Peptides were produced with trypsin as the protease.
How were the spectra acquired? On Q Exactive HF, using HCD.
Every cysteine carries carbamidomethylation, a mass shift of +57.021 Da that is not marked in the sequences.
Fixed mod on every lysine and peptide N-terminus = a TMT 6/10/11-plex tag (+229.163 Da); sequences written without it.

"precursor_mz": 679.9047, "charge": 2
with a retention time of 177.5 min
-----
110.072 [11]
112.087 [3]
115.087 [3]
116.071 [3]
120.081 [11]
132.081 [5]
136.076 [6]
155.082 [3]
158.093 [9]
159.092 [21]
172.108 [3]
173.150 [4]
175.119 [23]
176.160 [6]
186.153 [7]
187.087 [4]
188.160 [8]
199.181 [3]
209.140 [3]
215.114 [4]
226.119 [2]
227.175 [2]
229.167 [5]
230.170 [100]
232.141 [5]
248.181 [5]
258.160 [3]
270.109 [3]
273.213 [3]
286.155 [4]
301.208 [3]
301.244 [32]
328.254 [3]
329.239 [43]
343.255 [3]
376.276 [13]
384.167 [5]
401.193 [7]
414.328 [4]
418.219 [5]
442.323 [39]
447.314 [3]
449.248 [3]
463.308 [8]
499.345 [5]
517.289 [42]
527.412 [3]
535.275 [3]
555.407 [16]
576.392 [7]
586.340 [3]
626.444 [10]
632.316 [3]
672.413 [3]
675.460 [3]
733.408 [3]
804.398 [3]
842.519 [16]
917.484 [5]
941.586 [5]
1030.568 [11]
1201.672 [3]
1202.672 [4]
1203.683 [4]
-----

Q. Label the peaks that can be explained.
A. 175.119 = y1, 232.141 = y2, 418.219 = y3, 517.289 = y4, 632.316 = y5, 804.398 = y7, 917.484 = y8, 1030.568 = y9, 329.239 = b1, 442.323 = b2, 555.407 = b3, 626.444 = b4, 842.519 = b6, 941.586 = b7, 158.093 = y1-NH3, 215.114 = y2-NH3, 401.193 = y3-NH3, 301.244 = a1, 414.328 = a2, 527.412 = a3, 199.181 = internal LI-CO, 227.175 = internal LI, 258.160 = internal VW-CO, 286.155 = internal VW, 112.087 = Imm-R-NH3, 159.092 = Imm-W, 230.170 = tag ion

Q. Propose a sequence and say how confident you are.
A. VLIATDVWGR 0.99

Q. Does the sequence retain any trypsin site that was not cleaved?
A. No site was missed.

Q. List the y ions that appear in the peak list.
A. y1, y2, y3, y4, y5, y7, y8 and y9.

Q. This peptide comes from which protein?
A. RNA helicase (EMIHUDRAFT_451926, R1BUL9), residues 314 to 323.